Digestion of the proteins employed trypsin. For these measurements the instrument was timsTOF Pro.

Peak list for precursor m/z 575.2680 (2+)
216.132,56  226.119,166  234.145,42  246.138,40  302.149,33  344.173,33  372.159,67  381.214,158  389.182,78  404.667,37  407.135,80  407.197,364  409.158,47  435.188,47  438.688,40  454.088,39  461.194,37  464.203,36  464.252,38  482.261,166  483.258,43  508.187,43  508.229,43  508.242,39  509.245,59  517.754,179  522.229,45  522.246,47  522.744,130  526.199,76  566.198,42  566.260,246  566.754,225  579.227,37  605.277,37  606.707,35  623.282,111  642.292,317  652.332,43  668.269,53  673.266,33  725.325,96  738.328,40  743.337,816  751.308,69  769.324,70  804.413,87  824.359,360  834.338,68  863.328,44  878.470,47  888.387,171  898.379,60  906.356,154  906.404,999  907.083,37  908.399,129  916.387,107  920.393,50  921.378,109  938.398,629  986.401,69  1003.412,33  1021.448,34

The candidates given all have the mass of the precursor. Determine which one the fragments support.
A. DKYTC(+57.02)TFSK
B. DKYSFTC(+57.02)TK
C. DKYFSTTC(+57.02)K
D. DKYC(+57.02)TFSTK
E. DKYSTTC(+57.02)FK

A, sequence DKYTC(+57.02)TFSK. The b and y ions that match come to 13 for A, 6 for B, 6 for C, 7 for D and 5 for E.

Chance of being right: 99%
Interpreted peaks: 234.145 = y2 | 381.214 = y3 | 482.261 = y4 | 642.292 = y5 | 743.337 = y6 | 906.404 = y7 | 517.754 = y8(2+) | 407.197 = b3 | 508.242 = b4 | 668.269 = b5 | 769.324 = b6 | 916.387 = b7 | 1003.412 = b8 | 464.252 = y4-18 | 725.325 = y6-18 | 888.387 = y7-18 | 509.245 = y8-17(2+) | 226.119 = b2-18 | 389.182 = b3-18 | 751.308 = b6-18 | 898.379 = b7-18 | 986.401 = b8-17 | 216.132 = a2 | 566.260 = parent-18(2+) | 566.754 = parent-17(2+) | 526.199 = YTC(+57.02)T internal